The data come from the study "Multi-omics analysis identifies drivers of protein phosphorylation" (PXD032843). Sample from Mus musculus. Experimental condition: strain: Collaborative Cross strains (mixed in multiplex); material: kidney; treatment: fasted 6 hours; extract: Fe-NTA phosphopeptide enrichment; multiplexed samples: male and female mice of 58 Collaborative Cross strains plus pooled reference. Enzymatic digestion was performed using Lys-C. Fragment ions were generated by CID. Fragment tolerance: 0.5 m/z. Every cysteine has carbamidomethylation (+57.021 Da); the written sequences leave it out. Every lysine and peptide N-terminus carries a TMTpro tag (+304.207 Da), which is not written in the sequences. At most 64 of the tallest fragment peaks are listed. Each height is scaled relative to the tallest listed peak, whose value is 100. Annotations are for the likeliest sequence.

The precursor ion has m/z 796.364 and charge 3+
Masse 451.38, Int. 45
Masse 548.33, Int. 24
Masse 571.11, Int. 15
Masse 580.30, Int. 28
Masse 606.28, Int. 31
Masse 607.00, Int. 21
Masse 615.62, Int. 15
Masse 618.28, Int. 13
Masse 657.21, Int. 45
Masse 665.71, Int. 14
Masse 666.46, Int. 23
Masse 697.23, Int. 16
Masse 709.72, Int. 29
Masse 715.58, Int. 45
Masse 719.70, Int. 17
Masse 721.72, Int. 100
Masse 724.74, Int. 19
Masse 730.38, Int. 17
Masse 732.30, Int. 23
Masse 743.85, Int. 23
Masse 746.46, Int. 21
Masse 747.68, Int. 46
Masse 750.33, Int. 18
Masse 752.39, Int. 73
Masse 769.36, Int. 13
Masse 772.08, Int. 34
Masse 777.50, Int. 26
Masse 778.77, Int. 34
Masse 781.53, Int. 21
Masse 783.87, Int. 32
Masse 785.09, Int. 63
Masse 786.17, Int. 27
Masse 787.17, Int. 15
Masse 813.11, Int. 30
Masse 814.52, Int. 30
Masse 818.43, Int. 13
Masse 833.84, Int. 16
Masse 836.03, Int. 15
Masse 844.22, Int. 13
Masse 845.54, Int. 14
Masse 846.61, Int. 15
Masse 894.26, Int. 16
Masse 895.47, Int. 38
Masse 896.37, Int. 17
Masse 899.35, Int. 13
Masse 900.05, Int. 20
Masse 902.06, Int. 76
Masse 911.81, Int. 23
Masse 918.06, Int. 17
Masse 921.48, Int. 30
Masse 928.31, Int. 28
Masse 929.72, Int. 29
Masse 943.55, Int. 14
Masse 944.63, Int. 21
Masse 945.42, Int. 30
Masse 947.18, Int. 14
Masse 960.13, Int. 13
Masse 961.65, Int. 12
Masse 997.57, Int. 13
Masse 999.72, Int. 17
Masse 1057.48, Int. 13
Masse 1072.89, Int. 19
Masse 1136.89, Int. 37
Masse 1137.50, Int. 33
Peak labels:
m/z 606.28: b8-H3PO4 2+
m/z 895.47: b13-H3PO4 2+
m/z 944.63: b13 2+
m/z 1057.48: b6
m/z 1136.89: b16 2+
Best hit: VLDDFYT(+79.97)ATEGQYQQQP
Certainty: outside chance
Next best: VLDDFYTAT(+79.97)EGQYQQQP [outside chance]; VLDDFYTATEGQY(+79.97)QQQP [outside chance]
The doubt is over which residue is modified.
Precursor neutral mass: 2386.070 Da